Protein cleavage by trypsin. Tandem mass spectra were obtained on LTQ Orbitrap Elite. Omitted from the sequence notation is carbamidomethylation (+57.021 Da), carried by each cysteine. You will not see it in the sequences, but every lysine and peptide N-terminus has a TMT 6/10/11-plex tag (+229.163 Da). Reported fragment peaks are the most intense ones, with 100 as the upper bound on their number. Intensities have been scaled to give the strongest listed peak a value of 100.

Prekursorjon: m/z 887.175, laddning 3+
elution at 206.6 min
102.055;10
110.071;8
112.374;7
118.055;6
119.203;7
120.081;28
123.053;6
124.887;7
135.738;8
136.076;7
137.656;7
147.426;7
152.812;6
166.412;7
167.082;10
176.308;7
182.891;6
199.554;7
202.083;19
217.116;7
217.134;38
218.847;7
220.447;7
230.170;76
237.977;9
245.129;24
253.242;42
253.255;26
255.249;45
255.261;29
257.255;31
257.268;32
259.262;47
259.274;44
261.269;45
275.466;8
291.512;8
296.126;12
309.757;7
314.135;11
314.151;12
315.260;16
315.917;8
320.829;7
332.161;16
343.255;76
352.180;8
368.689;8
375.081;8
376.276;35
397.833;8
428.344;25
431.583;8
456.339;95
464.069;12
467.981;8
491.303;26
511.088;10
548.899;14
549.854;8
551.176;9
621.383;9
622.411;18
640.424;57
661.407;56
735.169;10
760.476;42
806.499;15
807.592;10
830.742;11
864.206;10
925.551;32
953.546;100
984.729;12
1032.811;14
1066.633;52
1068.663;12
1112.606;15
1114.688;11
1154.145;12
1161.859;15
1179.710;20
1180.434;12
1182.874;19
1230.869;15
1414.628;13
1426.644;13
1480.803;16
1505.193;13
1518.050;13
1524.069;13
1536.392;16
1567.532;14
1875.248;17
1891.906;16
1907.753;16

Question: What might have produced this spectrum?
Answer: LIPSPSELIPFSNFQVAVDK (near certain)

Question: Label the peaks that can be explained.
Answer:
| m/z | ion |
|---|---|
| 102.055 | E immonium |
| 120.081 | F immonium |
| 230.170 | tag ion |
| 296.126 | int. PSE-H2O |
| 314.135 | int. PSE |
| 314.151 | int. PFS-H2O |
| 315.260 | a1+ |
| 332.161 | int. PFS |
| 343.255 | b1+ |
| 376.276 | y1+ |
| 428.344 | a2+ |
| 456.339 | b2+ |
| 491.303 | y2+ |
| 622.411 | b4-H2O+ |
| 640.424 | b4+ |
| 661.407 | y4+ |
| 760.476 | y5+ |
| 806.499 | b6-H2O+ |
| 925.551 | a7+ |
| 953.546 | b7+ |
| 1066.633 | b8+ |
| 1179.710 | b9+ |
| 1480.803 | y11+ |